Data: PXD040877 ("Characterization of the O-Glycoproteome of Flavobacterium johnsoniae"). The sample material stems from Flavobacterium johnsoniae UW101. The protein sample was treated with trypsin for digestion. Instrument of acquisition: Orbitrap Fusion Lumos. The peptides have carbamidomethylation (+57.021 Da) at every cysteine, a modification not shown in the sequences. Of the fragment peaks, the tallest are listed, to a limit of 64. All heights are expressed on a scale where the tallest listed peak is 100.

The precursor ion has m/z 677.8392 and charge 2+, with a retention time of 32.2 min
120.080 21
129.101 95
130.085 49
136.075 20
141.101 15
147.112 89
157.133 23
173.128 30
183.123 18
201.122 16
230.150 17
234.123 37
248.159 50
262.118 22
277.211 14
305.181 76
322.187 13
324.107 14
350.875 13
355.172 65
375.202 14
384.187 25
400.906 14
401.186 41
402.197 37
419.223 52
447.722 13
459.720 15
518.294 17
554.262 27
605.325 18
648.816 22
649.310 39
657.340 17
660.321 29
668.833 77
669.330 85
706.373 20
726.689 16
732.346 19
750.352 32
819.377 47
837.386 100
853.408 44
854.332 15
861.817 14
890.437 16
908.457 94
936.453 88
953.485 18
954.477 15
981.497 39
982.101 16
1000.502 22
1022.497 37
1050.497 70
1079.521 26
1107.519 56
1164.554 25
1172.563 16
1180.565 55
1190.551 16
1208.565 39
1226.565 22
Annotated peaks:
837.386	b7
129.101	y1-H2O
908.457	a8
147.112	y1
936.453	b8
669.330	precursor-NH3²⁺
668.833	precursor-H2O²⁺
305.181	y3
1050.497	b9
355.172	b3
1107.519	b10
1180.565	a11
419.223	y4
248.159	y2
130.085	y1-NH3
819.377	b7-H2O
1208.565	b11
649.310	b5
402.197	y4-NH3
1022.497	a9
750.352	b6
554.262	b10²⁺
1079.521	a10
1000.502	y9
120.080	imm(F)
706.373	y7
732.346	b6-H2O
605.325	y6
183.123	b1
230.150	y2-H2O
518.294	y5
1190.551	b11-H2O
1172.563	y11
Suggested sequence: [Delta:H(2)C(2)]-RGDFFTSVNGTK
Probability correct: 0.90
PTMs: an acetaldehyde adduct on the N-terminus; Monoisotopic mass: 1353.6677 Da; Precursor mass error: -2.9 ppm; Intensity explained: 71%; Cleavages seen: 9 of 11; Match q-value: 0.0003; Species: Flavobacterium johnsoniae; Observed mass: 1353.664 Da; Order taken from the database: G2-D3